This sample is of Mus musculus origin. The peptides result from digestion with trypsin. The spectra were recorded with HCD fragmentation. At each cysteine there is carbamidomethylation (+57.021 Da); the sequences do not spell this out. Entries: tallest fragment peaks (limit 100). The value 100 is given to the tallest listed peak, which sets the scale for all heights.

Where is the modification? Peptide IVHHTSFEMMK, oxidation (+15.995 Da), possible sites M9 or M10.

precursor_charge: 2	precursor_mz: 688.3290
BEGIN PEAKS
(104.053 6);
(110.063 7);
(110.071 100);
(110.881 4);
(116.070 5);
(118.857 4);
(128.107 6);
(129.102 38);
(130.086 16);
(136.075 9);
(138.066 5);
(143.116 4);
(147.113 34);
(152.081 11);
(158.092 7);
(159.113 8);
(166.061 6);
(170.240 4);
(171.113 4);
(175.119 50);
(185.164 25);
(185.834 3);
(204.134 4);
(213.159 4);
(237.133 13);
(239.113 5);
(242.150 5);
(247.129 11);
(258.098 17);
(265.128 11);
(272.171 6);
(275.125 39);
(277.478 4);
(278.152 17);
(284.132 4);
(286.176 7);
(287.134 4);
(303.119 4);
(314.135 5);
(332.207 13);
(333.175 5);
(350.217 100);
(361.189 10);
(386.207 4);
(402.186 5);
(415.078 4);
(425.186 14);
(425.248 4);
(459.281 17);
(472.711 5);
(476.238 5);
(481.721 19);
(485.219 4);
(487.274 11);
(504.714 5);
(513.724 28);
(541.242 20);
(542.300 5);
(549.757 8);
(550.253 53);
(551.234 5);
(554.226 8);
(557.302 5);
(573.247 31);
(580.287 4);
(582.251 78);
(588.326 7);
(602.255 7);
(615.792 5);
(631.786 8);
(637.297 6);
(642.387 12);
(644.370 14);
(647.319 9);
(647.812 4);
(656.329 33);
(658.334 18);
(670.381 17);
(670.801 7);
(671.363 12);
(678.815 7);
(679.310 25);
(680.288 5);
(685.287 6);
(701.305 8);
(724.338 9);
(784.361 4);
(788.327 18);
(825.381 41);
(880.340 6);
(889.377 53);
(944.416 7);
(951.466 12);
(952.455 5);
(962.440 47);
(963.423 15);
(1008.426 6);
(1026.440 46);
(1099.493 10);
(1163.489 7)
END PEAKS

Assigned site M9: IVHHTSFEM[+15.9949]MK. The site that agrees with y2 at 278.152 and b9^2 at 549.757 is M9 and not M10.

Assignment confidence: very high, 99%
Matched peaks:
ion	m/z
imm. M	104.053
imm. H	110.071
y1-H2O	129.102
y1-NH3	130.086
y1	147.113
a2	185.164
b2	213.159
internal-VH	237.133
internal-HT	239.113
internal-HH-CO	247.129
internal-HH	275.125
y2	278.152
b3-H2O	332.207
b3	350.217
y3-CH4SO	361.189
y3	425.186
a4	459.281
b8^2	476.238
y8-CH4SO^2	481.721
b4	487.274
y8-H2O^2	504.714
y8^2	513.724
b9^2	549.757
y9-CH4SO^2	550.253
y4	554.226
y9-H2O^2	573.247
y9^2	582.251
b5	588.326
y10^2	631.786
y5-CH4SO	637.297
precursor-CH4SO^2	656.329
precursor-H2O^2	679.310
y5	701.305
y6	788.327
y7-CH4SO	825.381
y7	889.377
b8	951.466
y8-CH4SO	962.440
y8-H2O	1008.426
y8	1026.440
y9-CH4SO	1099.493
y9	1163.489